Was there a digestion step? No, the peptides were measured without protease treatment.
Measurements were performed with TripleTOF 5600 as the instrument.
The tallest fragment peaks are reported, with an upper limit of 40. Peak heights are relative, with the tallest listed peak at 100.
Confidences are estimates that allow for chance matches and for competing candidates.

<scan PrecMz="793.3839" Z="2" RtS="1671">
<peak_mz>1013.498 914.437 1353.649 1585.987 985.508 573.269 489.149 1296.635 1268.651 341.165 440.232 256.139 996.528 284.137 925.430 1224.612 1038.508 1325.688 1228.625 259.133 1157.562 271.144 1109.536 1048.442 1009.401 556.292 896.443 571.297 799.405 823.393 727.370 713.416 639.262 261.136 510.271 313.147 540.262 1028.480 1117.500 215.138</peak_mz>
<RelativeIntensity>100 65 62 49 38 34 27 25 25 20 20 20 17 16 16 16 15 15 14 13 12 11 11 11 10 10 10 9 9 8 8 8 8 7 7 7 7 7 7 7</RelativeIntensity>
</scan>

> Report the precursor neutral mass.
That works out to 1584.753 Da: (m/z − 1.00728) × 2.

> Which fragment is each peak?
{"284.137": "internal-PW", "341.165": "internal-PWG", "440.232": "internal-VPWG", "510.271": "b(5)-H2O", "573.269": "y(5)", "727.370": "y(13)-NH3^2", "799.405": "b(7)", "896.443": "b(8)-H2O", "914.437": "b(8)", "985.508": "a(9)", "1013.498": "b(9)", "1157.562": "y(10)", "1228.625": "y(11)", "1268.651": "a(11)", "1296.635": "b(11)", "1353.649": "b(12)"}

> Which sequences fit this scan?
DEIAVDRDVPWGVD
Estimated probability: 98%
Lower-ranked matches: -

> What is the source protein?
Fascin (FSCN1, Q16658), residues 161 to 174.

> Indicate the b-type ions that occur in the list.
b7, b8, b9, b11 and b12.